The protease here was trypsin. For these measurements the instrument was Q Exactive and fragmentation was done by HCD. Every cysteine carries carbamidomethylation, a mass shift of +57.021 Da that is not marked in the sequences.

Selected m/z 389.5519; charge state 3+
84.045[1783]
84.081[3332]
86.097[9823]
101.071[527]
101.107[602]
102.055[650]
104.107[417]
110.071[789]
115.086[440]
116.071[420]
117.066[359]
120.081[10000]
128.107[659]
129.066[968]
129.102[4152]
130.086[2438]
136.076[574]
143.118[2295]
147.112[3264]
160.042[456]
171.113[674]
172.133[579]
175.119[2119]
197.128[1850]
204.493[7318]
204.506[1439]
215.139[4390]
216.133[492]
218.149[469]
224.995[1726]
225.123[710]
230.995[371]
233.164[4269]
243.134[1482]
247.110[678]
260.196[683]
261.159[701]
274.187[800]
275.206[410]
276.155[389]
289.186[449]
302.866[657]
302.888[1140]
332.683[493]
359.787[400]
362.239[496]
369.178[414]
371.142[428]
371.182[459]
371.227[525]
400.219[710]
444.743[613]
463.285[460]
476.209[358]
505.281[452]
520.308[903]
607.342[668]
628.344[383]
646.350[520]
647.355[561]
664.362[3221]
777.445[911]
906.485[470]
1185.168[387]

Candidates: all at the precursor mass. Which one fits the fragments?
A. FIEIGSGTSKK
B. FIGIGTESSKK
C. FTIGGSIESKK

Candidate A. Number of matched b and y ions: 11 for A, 5 for B and 3 for C.

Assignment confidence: confident, 99%
Peak identities: y1 = 147.112, y2 = 275.206, y3 = 362.239, y4 = 463.285, y5 = 520.308, y6 = 607.342, y7 = 664.362, y7²⁺ = 332.683, y8 = 777.445, y9 = 906.485, b2 = 261.159, y1-H2O = 129.102, y1-NH3 = 130.086, y7-H2O = 646.350, y9-H2O²⁺ = 444.743, a2 = 233.164, int. IG-CO = 143.118, int. IG = 171.113, int. IE-CO = 215.139, int. SK = 216.133, int. IE-H2O = 225.123, int. IE = 243.134, imm(E-H2O) = 84.045, imm(K-NH3) = 84.081, imm(L/I) = 86.097, imm(K) = 101.107, imm(E) = 102.055, imm(F) = 120.081